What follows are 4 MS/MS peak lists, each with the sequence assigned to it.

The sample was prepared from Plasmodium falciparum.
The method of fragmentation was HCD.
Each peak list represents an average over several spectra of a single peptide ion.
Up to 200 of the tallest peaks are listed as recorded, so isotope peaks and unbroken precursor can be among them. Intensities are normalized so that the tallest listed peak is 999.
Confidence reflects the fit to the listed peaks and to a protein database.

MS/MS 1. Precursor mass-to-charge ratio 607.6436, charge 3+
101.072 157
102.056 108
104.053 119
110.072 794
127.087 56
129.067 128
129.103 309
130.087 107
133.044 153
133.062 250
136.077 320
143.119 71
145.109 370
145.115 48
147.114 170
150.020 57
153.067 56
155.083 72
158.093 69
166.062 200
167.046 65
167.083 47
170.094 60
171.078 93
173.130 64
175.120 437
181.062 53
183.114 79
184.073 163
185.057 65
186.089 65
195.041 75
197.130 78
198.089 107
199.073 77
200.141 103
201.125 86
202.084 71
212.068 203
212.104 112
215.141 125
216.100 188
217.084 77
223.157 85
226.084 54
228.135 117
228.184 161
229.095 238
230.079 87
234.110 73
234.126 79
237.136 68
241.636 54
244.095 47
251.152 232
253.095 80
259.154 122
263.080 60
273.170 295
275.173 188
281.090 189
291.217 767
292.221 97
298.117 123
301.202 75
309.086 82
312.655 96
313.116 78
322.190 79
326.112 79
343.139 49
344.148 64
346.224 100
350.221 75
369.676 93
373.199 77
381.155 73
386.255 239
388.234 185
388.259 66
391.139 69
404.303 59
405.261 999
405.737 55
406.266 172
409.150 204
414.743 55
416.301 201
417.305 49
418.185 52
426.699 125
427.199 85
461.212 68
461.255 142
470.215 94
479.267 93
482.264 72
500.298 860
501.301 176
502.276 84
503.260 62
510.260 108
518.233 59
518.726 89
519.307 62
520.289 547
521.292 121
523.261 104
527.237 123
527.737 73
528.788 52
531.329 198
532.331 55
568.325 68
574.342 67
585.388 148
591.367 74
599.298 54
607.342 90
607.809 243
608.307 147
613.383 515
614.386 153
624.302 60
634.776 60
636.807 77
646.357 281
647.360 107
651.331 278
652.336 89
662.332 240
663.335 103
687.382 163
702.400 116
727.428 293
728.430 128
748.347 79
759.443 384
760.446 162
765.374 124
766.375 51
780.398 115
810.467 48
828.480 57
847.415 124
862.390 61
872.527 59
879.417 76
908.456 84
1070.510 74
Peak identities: y1+ (291.217); y2+ (405.261); y3+ (520.289); y4+ (651.331); y5+ (765.374); y6+ (879.417); b1+ (273.170); b2+ (386.255); b3+ (500.298); b4+ (613.383); b5+ (727.428); b6+ (828.480); y2-NH3+ (388.234); y3-H2O+ (502.276); y3-NH3+ (503.260); y5-NH3+ (748.347); y6-NH3+ (862.390); b6-H2O+ (810.467); a4+ (585.388); internal NNN (343.139); immonium Q (101.072); immonium M (104.053); tag ion (145.109); y1+ iso1 (292.221); y2+ iso1 (406.266); b3+ iso1 (501.301); y3+ iso1 (521.292); b4+ iso1 (614.386); y4+ iso1 (652.336); b5+ iso1 (728.430); y5+ iso1 (766.375)
Peptide call: (+144.10)-QININTNNNMDNK(+144.10) [high]
Mods: an iTRAQ 4-plex tag on the N-terminus and an iTRAQ 4-plex tag on K13 | Calculated monoisotopic mass: 1819.9090 Da | Stretches of unproven order: none

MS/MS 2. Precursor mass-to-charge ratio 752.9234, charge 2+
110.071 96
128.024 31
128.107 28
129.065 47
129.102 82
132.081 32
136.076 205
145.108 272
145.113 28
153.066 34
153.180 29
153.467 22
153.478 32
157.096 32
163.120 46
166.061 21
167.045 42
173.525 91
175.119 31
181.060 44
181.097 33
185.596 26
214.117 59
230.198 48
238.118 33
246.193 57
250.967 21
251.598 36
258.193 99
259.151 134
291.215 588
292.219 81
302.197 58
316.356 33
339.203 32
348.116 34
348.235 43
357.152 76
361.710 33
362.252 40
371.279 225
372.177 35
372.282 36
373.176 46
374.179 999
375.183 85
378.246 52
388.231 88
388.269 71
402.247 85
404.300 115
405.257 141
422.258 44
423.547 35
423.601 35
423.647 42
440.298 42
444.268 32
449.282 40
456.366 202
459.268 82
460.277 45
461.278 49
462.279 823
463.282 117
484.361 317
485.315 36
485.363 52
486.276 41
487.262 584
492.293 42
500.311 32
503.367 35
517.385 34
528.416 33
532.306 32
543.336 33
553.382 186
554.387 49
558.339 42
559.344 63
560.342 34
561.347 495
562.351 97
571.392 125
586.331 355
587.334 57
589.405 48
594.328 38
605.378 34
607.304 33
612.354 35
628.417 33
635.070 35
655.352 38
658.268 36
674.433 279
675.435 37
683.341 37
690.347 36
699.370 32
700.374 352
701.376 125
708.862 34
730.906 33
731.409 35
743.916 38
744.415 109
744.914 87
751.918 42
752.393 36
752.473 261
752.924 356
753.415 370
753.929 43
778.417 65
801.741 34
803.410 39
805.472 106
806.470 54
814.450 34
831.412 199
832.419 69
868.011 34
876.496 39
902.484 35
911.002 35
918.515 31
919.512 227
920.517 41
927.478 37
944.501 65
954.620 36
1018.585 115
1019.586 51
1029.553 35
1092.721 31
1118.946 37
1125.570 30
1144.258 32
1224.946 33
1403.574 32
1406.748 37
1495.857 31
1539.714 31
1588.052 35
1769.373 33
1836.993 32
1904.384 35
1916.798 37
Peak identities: y1+ (291.215); y2+ (405.257); y3+ (462.279); y4+ (561.347); y5+ (674.433); y6+ (805.472); y7+ (919.512); y8+ (1018.585); b1+ (259.151); b2+ (374.179); b3+ (487.262); b4+ (586.331); b5+ (700.374); b6+ (831.412); b7+ (944.501); y2-NH3+ (388.231); y3-H2O+ (444.268); y4-H2O+ (543.336); y7-NH3+ (902.484); b2-NH3+ (357.152); b5-NH3+ (683.341); b7-NH3+ (927.478); a3+ (459.268); a4+ (558.339); a6+ (803.410); precursor-H2O++ (743.916); precursor-NH3++ (744.415); precursor++ (752.924); internal VG-CO (129.102); internal VG (157.096); internal VN (214.117); tag ion (145.108); y1+ iso1 (292.219); b2+ iso1 (375.183); a3+ iso1 (460.277); y3+ iso1 (463.282); y4+ iso1 (562.351); b4+ iso1 (587.334); y5+ iso1 (675.435); b5+ iso1 (701.376); precursor-NH3++ iso1 (744.914); precursor++ iso1 (753.415); precursor++ iso2 (753.929); y6+ iso1 (806.470); b6+ iso1 (832.419); y7+ iso1 (920.517); y8+ iso1 (1019.586)
Peptide call: (+144.10)-NDIVNMLVGNK(+144.10) [high]
Mods: an iTRAQ 4-plex tag on the N-terminus and an iTRAQ 4-plex tag on K11 | Calculated monoisotopic mass: 1503.8323 Da | Stretches of unproven order: none

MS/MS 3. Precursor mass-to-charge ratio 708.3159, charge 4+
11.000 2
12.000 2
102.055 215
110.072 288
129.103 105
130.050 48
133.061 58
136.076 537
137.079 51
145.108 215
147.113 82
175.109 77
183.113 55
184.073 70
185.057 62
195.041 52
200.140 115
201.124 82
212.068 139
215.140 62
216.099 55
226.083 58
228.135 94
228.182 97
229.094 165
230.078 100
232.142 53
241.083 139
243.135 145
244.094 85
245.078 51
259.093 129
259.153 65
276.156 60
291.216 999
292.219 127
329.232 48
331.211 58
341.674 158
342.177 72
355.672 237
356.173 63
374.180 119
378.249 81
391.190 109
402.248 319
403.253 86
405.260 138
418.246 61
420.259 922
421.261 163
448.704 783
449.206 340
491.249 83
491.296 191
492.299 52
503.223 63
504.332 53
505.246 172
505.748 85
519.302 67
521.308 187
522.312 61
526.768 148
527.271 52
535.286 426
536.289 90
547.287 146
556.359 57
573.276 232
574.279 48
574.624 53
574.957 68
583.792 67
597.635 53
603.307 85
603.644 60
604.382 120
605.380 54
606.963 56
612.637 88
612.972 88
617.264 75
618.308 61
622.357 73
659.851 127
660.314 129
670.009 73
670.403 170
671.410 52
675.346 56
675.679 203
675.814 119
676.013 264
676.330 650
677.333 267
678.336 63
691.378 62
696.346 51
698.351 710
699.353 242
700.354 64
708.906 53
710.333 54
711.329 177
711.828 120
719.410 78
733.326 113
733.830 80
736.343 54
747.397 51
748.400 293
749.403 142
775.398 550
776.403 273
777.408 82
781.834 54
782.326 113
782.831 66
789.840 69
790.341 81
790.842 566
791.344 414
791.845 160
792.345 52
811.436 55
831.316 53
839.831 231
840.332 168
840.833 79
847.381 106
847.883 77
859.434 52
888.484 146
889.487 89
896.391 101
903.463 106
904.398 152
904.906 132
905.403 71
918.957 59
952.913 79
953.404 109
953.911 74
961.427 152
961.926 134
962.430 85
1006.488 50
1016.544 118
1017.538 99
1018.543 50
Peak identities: y1+ (291.216); y2+ (420.259); y3+ (535.286); y4+ (698.351); y5+ (811.436); b1+ (259.153); b2+ (374.180); b3+ (503.223); b4+ (617.264); b6++ (526.768); b7++ (583.792); b11++ (839.831); b13++ (953.404); y2-H2O+ (402.248); b9-H3PO4++ (675.814); b10-H3PO4++ (733.326); b11-H3PO4++ (790.842); b11-NH3++ (831.316); b12-H3PO4++ (847.381); b13-H3PO4++ (904.398); b14-H3PO4++ (961.427); internal INN (342.177); internal NNIY (505.246); immonium E (102.055); immonium Y (136.076); tag ion (145.108); immonium Y iso1 (137.079); y1+ iso1 (292.219); y2-H2O+ iso1 (403.253); y2+ iso1 (421.261); b6++ iso1 (527.271); y3+ iso1 (536.289); y4+ iso1 (699.353); y4+ iso2 (700.354); b10-H3PO4++ iso1 (733.830); b11-H3PO4++ iso1 (791.344); b11-H3PO4++ iso2 (791.845); b11-H3PO4++ iso3 (792.345); b11++ iso1 (840.332); b11++ iso2 (840.833); b12-H3PO4++ iso1 (847.883); b13-H3PO4++ iso1 (904.906); b13-H3PO4++ iso2 (905.403); b13++ iso1 (953.911); b14-H3PO4++ iso1 (961.926); b14-H3PO4++ iso2 (962.430)
Peptide call: (+144.10)-NDENYK(+144.10)NS(+79.97)DDDINNIYDEK(+144.10) [high]
Mods: an iTRAQ 4-plex tag on the N-terminus, an iTRAQ 4-plex tag on K6, phosphorylation on S8 and an iTRAQ 4-plex tag on K19 | Calculated monoisotopic mass: 2829.2344 Da | Stretches of unproven order: Y5-K6, S8-D11, I12-N13

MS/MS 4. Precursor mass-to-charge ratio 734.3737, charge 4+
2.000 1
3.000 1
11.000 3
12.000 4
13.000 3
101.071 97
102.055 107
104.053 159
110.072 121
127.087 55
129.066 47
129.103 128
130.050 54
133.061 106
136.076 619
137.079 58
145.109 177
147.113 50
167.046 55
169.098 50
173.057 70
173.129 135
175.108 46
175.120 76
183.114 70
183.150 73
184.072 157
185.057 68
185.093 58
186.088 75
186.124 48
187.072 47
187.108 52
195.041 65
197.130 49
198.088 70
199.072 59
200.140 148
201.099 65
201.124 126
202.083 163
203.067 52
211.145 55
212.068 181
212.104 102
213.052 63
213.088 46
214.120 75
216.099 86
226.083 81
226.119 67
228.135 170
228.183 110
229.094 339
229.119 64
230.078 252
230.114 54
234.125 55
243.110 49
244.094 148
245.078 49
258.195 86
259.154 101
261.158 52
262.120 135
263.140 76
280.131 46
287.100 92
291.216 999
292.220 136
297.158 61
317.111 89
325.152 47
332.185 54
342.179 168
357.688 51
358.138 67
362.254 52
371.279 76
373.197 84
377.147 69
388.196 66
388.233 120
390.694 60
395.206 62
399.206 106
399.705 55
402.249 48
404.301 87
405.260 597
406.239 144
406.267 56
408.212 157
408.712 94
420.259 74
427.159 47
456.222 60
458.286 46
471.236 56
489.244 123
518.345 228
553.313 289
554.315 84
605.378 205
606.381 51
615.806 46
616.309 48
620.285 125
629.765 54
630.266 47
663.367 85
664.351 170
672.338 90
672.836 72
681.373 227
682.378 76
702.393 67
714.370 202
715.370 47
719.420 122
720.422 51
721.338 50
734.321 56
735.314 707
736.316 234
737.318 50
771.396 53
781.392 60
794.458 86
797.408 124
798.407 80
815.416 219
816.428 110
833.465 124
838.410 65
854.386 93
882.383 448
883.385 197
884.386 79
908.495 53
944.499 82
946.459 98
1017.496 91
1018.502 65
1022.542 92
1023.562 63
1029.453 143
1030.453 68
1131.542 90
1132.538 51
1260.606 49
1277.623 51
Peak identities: y1+ (291.216); y2+ (406.239); y3+ (553.313); y4+ (681.373); y5+ (794.458); y6+ (908.495); y7+ (1022.542); b1+ (259.154); b2+ (373.197); b5+ (714.370); b6+ (815.416); b7+ (946.459); b8+ (1017.496); b9+ (1131.542); y2-H2O+ (388.233); y4-H2O+ (663.367); y4-NH3+ (664.351); y4-H2O++ (332.185); b6-H2O+ (797.408); a3+ (458.286); internal NLN (342.179); internal ANVN (399.206); internal NLNN (456.222); immonium Q (101.071); immonium M (104.053); tag ion (145.109); y1+ iso1 (292.220); y3+ iso1 (554.315); y4+ iso1 (682.378); b5+ iso1 (715.370); b6-H2O+ iso1 (798.407); b6+ iso1 (816.428); b8+ iso1 (1018.502); y7+ iso1 (1023.562); b9+ iso1 (1132.538)
Peptide call: (+144.10)-NNLNNTMANVNNINNINNIQFDK(+144.10) [high]
Mods: an iTRAQ 4-plex tag on the N-terminus and an iTRAQ 4-plex tag on K23 | Calculated monoisotopic mass: 2933.4657 Da | Stretches of unproven order: L3-N5, V10-I16